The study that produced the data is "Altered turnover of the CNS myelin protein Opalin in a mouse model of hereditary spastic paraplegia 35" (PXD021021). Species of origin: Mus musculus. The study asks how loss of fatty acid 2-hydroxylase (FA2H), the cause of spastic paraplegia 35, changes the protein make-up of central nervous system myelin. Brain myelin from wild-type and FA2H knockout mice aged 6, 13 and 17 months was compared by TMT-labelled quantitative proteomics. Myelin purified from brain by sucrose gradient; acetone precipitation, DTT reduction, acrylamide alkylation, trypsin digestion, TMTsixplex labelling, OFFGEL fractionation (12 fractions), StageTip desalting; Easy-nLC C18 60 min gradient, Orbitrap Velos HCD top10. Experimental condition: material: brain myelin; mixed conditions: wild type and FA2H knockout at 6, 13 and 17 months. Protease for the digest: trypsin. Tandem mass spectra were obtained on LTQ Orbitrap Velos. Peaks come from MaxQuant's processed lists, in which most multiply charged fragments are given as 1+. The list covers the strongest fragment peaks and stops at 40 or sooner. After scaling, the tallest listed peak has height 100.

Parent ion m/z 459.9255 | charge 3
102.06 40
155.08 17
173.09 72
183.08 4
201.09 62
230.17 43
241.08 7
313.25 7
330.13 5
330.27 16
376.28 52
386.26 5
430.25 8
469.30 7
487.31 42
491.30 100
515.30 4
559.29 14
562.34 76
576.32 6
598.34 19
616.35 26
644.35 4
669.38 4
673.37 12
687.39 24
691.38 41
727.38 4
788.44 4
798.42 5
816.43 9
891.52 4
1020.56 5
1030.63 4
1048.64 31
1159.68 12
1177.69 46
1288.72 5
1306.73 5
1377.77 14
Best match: AEEK[TMT6plex]EADK[TMT6plex] 99%
Formula: C53[13C]8H102N12[15N]2O21
Share of listed intensity explained: 88%
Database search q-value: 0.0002
Protein match: Brain acid soluble protein 1 (Basp1, Q91XV3)
Position in protein: 69-76
Protein's organism: Mus musculus
Precursor neutral mass: 1376.755 Da
Order taken from the database: none
What each peak is:
102.06 40 imm E
155.08 17 ?
173.09 72 a2+
183.08 4 b2-H2O+
201.09 62 b2+
230.17 43 tag ion
241.08 7 ?
313.25 7 ?
330.13 5 b3+
330.27 16 ?
376.28 52 y1+
386.26 5 ?
430.25 8 ?
469.30 7 internal EK[TMT6plex]-H2O
487.31 42 internal EK[TMT6plex]
491.30 100 y2+
515.30 4 ?
559.29 14 ?
562.34 76 y3+
576.32 6 ?
598.34 19 internal EEK[TMT6plex]-H2O
616.35 26 internal EEK[TMT6plex]
644.35 4 ?
669.38 4 b4-H2O+
673.37 12 y4-H2O+
687.39 24 b4+
691.38 41 y4+
727.38 4 ?
788.44 4 a5+
798.42 5 b5-H2O+
816.43 9 b5+
891.52 4 ?
1020.56 5 ?
1030.63 4 y5-H2O+
1048.64 31 y5+
1159.68 12 y6-H2O+
1177.69 46 y6+
1288.72 5 y7-H2O+
1306.73 5 y7+
1377.77 14 precursor+